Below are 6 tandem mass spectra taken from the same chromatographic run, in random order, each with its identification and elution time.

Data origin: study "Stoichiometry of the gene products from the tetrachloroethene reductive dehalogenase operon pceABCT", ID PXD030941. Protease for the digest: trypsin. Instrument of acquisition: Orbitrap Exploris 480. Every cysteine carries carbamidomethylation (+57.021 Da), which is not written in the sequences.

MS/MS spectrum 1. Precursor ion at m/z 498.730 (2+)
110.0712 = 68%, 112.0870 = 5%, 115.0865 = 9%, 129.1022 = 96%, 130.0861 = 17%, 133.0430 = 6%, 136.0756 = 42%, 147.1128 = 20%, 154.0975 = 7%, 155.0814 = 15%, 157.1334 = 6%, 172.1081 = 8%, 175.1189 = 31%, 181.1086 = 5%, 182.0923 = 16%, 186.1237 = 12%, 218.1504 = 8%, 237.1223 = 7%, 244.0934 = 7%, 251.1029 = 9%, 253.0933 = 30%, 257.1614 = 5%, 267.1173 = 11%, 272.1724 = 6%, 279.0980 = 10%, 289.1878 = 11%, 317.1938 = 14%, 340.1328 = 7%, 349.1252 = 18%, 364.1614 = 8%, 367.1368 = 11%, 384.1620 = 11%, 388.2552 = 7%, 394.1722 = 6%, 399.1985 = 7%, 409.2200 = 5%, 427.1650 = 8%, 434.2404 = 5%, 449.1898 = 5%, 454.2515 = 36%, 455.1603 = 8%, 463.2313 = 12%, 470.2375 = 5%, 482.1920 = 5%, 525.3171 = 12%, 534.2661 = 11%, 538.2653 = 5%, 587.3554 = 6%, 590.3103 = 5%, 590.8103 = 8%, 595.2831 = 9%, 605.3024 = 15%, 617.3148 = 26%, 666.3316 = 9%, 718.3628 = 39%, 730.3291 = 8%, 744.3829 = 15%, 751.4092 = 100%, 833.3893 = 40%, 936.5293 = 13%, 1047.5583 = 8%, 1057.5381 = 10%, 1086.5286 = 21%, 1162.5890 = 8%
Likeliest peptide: YDTYHAAR - 99%
Ions assigned: {"175.1189": "y1+", "317.1938": "y3+", "454.2515": "y4+", "617.3148": "y5+", "718.3628": "y6+", "833.3893": "y7+", "279.0980": "b2+", "251.1029": "a2+", "110.0712": "imm(H)", "112.0870": "imm(R-NH3)", "136.0756": "imm(Y)"}
tR = 32.3 min

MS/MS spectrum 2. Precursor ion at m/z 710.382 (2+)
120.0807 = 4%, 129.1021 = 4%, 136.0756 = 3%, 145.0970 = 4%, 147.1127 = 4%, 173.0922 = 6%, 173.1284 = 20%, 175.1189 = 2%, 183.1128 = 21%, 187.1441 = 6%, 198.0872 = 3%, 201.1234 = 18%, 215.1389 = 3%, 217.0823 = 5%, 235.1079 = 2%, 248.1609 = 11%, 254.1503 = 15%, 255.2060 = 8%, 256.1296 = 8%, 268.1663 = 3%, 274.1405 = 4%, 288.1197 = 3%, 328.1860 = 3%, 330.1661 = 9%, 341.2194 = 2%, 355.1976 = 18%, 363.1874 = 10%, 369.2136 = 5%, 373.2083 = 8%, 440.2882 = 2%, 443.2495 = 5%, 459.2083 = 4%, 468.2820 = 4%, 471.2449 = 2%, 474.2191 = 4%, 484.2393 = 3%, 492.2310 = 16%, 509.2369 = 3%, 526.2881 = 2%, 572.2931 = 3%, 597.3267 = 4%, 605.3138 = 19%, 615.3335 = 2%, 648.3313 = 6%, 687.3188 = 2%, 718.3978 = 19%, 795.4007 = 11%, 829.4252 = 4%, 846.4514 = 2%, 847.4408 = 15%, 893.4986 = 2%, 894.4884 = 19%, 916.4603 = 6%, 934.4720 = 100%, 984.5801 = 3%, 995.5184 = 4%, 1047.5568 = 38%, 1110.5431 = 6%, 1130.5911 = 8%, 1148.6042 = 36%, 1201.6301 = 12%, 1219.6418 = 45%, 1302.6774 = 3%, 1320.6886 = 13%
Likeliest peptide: VTATISELLEDTK - 99%
Ions assigned: {"147.1127": "y1+", "248.1609": "y2+", "363.1874": "y3+", "492.2310": "y4+", "605.3138": "y5+", "718.3978": "y6+", "847.4408": "y7+", "934.4720": "y8+", "1047.5568": "y9+", "1148.6042": "y10+", "1219.6418": "y11+", "1320.6886": "y12+", "201.1234": "b2+", "373.2083": "b4+", "129.1021": "y1-H2O+", "474.2191": "y4-H2O+", "829.4252": "y7-H2O+", "916.4603": "y8-H2O+", "1130.5911": "y10-H2O+", "1201.6301": "y11-H2O+", "1302.6774": "y12-H2O+", "183.1128": "b2-H2O+", "254.1503": "b3-H2O+", "355.1976": "b4-H2O+", "468.2820": "b5-H2O+", "173.1284": "a2+", "145.0970": "internal TA-CO", "173.0922": "internal TA", "187.1441": "internal TI-CO", "215.1389": "internal TI", "217.0823": "internal SE", "256.1296": "internal TAT-H2O", "274.1405": "internal TAT", "330.1661": "internal ISE", "443.2495": "internal ISEL", "459.2083": "internal LEDT", "471.2449": "internal LLED"}
tR = 65.4 min

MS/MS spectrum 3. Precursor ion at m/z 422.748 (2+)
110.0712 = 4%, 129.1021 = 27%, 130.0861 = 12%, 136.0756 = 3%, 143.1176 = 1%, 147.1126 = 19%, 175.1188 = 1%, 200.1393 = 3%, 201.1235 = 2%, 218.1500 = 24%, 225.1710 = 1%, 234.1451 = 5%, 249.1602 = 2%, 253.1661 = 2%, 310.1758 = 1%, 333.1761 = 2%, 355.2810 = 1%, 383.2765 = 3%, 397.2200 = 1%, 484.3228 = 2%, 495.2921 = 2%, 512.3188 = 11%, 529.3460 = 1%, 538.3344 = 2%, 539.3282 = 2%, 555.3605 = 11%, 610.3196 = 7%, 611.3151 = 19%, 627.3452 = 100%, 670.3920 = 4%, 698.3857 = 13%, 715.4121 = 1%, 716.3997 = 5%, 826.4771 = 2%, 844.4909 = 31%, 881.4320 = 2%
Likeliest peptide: RLLEDAK - 98%
Ions assigned: {"147.1126": "y1+", "218.1500": "y2+", "333.1761": "y3+", "383.2765": "b3+", "512.3188": "b4+", "627.3452": "b5+", "698.3857": "b6+", "129.1021": "y1-H2O+", "130.0861": "y1-NH3+", "200.1393": "y2-H2O+", "201.1235": "y2-NH3+", "253.1661": "b2-NH3+", "495.2921": "b4-NH3+", "610.3196": "b5-NH3+", "355.2810": "a3+", "484.3228": "a4+", "670.3920": "a6+", "844.4909": "prec+"}
tR = 34.8 min

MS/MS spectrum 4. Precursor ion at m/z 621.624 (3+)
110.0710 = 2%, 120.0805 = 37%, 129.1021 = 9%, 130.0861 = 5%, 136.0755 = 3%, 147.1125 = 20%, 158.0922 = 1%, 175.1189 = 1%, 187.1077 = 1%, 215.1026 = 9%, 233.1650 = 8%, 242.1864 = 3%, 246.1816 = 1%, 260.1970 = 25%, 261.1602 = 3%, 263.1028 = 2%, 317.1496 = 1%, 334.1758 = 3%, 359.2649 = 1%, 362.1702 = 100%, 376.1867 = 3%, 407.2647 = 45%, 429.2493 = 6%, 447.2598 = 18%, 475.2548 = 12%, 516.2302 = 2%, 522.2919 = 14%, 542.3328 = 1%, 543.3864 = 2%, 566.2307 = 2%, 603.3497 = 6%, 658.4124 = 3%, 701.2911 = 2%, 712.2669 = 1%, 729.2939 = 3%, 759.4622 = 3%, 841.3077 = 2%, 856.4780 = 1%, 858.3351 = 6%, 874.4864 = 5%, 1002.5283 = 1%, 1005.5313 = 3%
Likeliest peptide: NAEHNYEMDTDALIVK - 99%
Ions assigned: {"147.1125": "y1+", "246.1816": "y2+", "359.2649": "y3+", "543.3864": "y5+", "658.4124": "y6+", "759.4622": "y7+", "874.4864": "y8+", "1005.5313": "y9+", "566.2307": "b5+", "729.2939": "b6+", "858.3351": "b7+", "129.1021": "y1-H2O+", "130.0861": "y1-NH3+", "856.4780": "y8-H2O+", "712.2669": "b6-NH3+", "841.3077": "b7-NH3+", "158.0922": "a2+", "110.0710": "imm(H)", "136.0755": "imm(Y)"}
tR = 55.4 min

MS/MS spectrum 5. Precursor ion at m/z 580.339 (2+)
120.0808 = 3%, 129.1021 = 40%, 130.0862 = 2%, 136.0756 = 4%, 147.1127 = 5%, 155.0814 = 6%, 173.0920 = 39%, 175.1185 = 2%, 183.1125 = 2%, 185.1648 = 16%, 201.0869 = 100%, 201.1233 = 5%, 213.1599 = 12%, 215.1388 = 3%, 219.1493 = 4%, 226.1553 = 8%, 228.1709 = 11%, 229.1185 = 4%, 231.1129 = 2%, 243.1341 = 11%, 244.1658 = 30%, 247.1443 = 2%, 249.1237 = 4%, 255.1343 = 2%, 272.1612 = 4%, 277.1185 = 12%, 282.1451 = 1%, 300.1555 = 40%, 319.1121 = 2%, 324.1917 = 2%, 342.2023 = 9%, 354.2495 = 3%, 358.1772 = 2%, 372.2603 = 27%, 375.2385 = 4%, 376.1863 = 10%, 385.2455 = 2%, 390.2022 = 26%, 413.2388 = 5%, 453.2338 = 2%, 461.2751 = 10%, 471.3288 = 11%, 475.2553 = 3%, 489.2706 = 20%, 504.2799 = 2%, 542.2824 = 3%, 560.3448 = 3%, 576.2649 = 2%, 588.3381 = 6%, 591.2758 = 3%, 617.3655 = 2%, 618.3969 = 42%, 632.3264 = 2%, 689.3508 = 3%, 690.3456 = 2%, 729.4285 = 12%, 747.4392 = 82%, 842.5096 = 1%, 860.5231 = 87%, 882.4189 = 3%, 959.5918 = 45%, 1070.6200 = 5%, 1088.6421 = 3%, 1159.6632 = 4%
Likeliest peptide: AEVLEFVKPK - 99%
Ions assigned: {"147.1127": "y1+", "244.1658": "y2+", "372.2603": "y3+", "471.3288": "y4+", "618.3969": "y5+", "747.4392": "y6+", "860.5231": "y7+", "959.5918": "y8+", "1088.6421": "y9+", "201.0869": "b2+", "300.1555": "b3+", "413.2388": "b4+", "542.2824": "b5+", "689.3508": "b6+", "129.1021": "y1-H2O+", "130.0862": "y1-NH3+", "226.1553": "y2-H2O+", "354.2495": "y3-H2O+", "729.4285": "y6-H2O+", "842.5096": "y7-H2O+", "1070.6200": "y9-H2O+", "282.1451": "b3-H2O+", "173.0920": "a2+", "272.1612": "a3+", "385.2455": "a4+", "185.1648": "internal VL-CO", "201.1233": "internal EV-CO", "213.1599": "internal VL", "215.1388": "internal LE-CO", "219.1493": "internal FV-CO", "228.1709": "internal VK", "229.1185": "internal EV", "243.1341": "internal LE", "247.1443": "internal FV", "249.1237": "internal EF-CO", "277.1185": "internal EF", "324.1917": "internal EVL-H2O", "342.2023": "internal EVL", "358.1772": "internal EFV-H2O", "375.2385": "internal FVK", "376.1863": "internal EFV", "390.2022": "internal LEF", "489.2706": "internal VLEF", "504.2799": "internal EFVK", "120.0808": "imm(F)"}
tR = 54.4 min

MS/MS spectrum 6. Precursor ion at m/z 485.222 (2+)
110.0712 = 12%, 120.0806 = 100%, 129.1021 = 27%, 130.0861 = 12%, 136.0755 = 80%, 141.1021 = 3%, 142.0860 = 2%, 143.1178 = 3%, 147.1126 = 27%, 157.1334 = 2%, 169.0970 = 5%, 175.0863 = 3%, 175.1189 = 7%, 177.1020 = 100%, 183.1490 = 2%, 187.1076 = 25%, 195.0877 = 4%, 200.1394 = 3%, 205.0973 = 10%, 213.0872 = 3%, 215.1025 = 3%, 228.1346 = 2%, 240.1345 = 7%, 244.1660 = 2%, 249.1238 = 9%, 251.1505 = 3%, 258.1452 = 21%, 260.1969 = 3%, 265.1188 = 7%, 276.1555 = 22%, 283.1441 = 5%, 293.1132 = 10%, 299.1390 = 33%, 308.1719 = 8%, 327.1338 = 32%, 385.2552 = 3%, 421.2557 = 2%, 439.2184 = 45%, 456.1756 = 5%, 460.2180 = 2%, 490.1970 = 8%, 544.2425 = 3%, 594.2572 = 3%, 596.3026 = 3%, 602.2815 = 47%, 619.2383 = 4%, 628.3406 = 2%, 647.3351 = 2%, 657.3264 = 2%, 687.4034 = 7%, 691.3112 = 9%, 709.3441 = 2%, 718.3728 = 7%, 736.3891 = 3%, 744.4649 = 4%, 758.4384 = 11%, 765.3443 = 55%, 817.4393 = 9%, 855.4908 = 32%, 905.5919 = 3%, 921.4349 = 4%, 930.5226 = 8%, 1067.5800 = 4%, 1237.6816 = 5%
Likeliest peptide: GFYYYEK - 99%
Ions assigned: {"147.1126": "y1+", "276.1555": "y2+", "439.2184": "y3+", "602.2815": "y4+", "765.3443": "y5+", "205.0973": "b2+", "129.1021": "y1-H2O+", "130.0861": "y1-NH3+", "258.1452": "y2-H2O+", "177.1020": "a2+", "265.1188": "internal YE-CO", "293.1132": "internal YE", "299.1390": "internal YY-CO", "327.1338": "internal YY", "456.1756": "internal YYE", "490.1970": "internal YYY", "619.2383": "internal YYYE", "120.0806": "imm(F)", "136.0755": "imm(Y)"}
tR = 50.5 min